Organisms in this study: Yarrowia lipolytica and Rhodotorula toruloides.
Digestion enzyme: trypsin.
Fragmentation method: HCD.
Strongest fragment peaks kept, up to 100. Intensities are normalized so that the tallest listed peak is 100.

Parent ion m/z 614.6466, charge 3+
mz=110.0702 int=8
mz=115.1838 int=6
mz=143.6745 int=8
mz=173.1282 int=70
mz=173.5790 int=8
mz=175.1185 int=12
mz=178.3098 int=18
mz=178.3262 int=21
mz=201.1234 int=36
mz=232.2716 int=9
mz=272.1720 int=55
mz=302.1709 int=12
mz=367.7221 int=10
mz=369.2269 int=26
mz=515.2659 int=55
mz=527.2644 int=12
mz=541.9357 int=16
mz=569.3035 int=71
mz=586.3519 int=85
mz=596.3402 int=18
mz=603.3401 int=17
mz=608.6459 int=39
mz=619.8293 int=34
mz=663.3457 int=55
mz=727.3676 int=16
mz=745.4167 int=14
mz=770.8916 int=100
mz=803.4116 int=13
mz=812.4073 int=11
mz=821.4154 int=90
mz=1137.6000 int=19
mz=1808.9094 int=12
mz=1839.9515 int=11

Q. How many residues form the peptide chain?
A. The peptide is 18 residues long.

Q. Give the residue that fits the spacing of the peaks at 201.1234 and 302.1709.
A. gap=101.0475; residue=threonine (T); residue mass=101.0477

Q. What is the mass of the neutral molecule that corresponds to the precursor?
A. Result 1840.918 Da; calc: (m/z − 1.00728) × 3.

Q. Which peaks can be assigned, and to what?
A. 175.1185 y1, 272.1720 y2, 369.2269 y3, 603.3401 y5, 745.4167 y7, 1137.6000 y11, 569.3035 y11++, 619.8293 y12++, 663.3457 y13++, 727.3676 y14++, 770.8916 y15++, 821.4154 y16++, 201.1234 b2, 302.1709 b3, 812.4073 y16-H2O++, 173.1282 a2, 608.6459 p-H2O+++, 110.0702 Imm-H

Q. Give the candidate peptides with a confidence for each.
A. SLTSQSTPASHAAPHPPR
Estimated probability: 99%
Competing matches: n/a

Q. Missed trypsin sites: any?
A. Count: 0.